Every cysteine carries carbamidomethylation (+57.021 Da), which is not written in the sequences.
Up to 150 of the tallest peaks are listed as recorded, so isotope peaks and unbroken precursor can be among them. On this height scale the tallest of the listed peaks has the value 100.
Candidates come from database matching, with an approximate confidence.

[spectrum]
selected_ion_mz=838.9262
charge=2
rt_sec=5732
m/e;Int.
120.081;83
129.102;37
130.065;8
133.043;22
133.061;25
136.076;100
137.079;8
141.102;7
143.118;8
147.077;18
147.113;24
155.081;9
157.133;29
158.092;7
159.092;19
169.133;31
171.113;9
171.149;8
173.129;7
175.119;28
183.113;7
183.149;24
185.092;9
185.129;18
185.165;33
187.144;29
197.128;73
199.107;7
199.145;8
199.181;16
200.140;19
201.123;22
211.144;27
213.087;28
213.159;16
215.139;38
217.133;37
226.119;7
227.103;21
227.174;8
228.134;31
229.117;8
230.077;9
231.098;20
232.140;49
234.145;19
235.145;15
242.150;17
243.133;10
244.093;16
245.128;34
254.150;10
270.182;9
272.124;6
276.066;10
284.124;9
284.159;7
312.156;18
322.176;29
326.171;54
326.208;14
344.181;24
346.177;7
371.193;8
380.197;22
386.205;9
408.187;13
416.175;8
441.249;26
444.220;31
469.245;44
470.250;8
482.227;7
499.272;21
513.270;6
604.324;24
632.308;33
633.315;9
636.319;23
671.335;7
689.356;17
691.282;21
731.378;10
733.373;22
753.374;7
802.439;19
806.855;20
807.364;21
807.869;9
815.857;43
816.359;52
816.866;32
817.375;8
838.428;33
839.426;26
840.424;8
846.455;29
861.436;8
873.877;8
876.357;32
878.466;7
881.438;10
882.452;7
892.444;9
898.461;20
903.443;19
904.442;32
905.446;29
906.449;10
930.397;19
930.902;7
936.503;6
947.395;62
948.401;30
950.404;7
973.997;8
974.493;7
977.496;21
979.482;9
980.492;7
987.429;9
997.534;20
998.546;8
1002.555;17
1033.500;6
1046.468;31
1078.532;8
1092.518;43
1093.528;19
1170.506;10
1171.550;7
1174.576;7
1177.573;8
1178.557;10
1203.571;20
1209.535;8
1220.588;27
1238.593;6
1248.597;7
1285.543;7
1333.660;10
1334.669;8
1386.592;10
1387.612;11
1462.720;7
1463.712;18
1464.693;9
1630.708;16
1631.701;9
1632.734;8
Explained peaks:
147.113: y1
234.145: y2
604.324: y5
733.373: y6
846.455: y7
977.496: y8
1092.518: y9
1220.588: y10
1333.660: y11
1462.720: y12
215.139: b2
344.181: b3
129.102: y1-H2O
197.128: b2-H2O
326.171: b3-H2O
187.144: a2
1093.528: y9 13C
1334.669: y11 13C
Matches: {"LTELQDMLEEQLSK": "99%"}
Modified residues: none
Precursor error: +2.4 ppm
Matched intensity: 18%
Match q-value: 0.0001
Protein match: Uncharacterized protein (GL50803_0016222, A8B4F4)
Observed mass: 1675.838 Da

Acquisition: The specimen is from Giardia lamblia ATCC 50803. Sample details: material: trophozoite cells; medium: TYI-S-33; strain: WB-C6; genotype: parental, metronidazole sensitive. The proteins underwent trypsin digestion. Spectra from Q Exactive Plus, fragmentation method HCD.